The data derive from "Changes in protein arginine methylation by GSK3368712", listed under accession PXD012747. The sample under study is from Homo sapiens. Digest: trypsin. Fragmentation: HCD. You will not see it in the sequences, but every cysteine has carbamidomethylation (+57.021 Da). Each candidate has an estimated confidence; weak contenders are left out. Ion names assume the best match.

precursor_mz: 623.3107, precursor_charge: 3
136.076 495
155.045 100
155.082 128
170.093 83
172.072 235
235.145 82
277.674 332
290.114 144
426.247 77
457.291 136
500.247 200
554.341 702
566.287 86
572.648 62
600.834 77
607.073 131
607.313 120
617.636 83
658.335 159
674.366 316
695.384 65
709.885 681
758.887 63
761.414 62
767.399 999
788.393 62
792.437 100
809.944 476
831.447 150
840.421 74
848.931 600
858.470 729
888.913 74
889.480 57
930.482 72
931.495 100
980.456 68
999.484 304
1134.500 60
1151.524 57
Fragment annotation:
mz,ion
457.29,y4
554.34,y5 +P
277.67,y5 2+
831.45,y8 +GGY
600.83,y11 2+ +R[Dimethyl]GQ
674.37,y12 2+ +F
709.89,y13 2+ +A
767.40,y14 2+ +D
848.93,y15 2+ +Y
566.29,y15 3+
172.07,b2 +GN
1151.52,b11
758.89,y14-NH3 2+
840.42,y15-NH3 2+
155.05,b2-NH3
1134.50,b11-NH3
617.64,precursor-NH3 3+
155.08,int. PG
136.08,Y immonium
Call: GNYDAFR[Dimethyl]GQGGYPGKPR - 85%
Intensity explained: 62% | From protein: Serrate RNA effector molecule homolog (SRRT, Q9BXP5) | Location: 834-850